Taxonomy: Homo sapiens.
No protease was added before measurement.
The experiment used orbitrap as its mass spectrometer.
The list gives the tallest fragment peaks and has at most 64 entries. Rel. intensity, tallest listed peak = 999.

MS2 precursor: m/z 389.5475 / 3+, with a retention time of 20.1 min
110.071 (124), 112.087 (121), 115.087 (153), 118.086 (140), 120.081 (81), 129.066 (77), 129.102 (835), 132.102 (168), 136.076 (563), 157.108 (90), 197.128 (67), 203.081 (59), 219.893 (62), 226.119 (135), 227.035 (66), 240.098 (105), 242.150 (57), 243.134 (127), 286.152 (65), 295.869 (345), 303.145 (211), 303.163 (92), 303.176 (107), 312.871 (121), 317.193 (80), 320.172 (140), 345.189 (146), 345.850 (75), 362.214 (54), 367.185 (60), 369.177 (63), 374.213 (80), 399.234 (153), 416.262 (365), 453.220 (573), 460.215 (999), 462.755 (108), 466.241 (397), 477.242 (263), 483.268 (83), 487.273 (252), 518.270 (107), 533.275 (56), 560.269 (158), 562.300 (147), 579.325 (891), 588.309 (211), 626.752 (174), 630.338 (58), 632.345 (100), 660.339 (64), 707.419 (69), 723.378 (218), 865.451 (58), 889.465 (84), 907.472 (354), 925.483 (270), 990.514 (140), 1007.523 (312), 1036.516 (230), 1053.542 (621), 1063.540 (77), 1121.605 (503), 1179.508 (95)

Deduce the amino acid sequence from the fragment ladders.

Precursor (3+) at m/z 389.5475: neutral mass 1165.621 Da.

The y series goes from the C-terminus, and its starting value is water plus a proton (19.018):
y1 132.102: +113.084 = L/I
y3 416.262: +284.160 = a gap that could be Q + R
y4 579.325: +163.063 = Y
y5 707.419: +128.094 = K
Gap between the last y ion and the whole peptide (MH+): 459.21 = an unresolved gap

b ladder (N-terminus first), start = proton (1.007):
b 345.189: +344.182 = an unresolved gap
b 460.215: +115.026 = D
b 588.309: +128.094 = K
b 907.472: +319.163 = a gap that could be R + Y
MH+ less water exceeds the last b ion by 241.15, corresponding to a gap that could be L/I + Q

From b 907.472, y 416.262 and the neutral mass: 156.10 = R
From b 907.472, y 132.102 and the neutral mass: 128.06 = Q

What the steps support is <gap 344.182>DKYRQL; they leave the rest open. Read L as L or I.

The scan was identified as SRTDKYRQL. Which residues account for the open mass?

SRT weighs 344.181, for the gap of 344.182.
Total: 1165.620 Da calculated, 1165.621 Da from the precursor.

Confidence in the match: confident, 99%
Labelled peaks: y1 132.102; y3 416.262; y4 579.325; y5 707.419; b3 345.189; b4 460.215; b5 588.309; b7 907.472; b8^2 518.270; y2-18 242.150; y2-17 243.134; y3-17 399.234; y4-17 562.300; b6-18^2 367.185; b7-18 889.465; a3 317.193; immonium R-17 112.087; immonium Y 136.076